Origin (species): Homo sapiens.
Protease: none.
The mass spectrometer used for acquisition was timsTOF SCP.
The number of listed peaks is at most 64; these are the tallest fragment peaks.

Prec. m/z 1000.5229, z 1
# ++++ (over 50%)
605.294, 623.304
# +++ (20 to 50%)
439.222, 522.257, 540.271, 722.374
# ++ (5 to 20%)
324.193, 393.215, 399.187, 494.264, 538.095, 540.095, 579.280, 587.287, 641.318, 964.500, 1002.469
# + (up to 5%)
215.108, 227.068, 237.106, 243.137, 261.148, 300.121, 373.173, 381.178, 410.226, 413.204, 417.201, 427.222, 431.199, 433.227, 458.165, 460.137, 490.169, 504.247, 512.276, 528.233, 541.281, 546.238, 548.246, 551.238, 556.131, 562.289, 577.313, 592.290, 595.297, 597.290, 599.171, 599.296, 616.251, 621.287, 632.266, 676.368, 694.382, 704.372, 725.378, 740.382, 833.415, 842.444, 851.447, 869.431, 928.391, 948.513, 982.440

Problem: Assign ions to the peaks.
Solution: b6-H2O 623.304, b7-H2O 722.374, b5 540.271, b5-H2O 522.257, b4 439.222, b6 641.318, b3 324.193, internal VDTT 417.201, a5 512.276, y2-H2O 243.137, y2 261.148, b7 740.382, internal VD 215.108, b8 869.431, b5 isotope 541.281

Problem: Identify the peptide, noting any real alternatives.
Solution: [-17.0265]-QLVDTTVEL, near certain

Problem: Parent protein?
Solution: Splicing factor 3B subunit 1 (SF3B1, O75533), residues 832 to 840.

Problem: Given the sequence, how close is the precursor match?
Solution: A theoretical m/z of 1000.5197 puts the error at +3.2 ppm.

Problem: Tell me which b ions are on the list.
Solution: b3, b4, b5, b6, b7 and b8.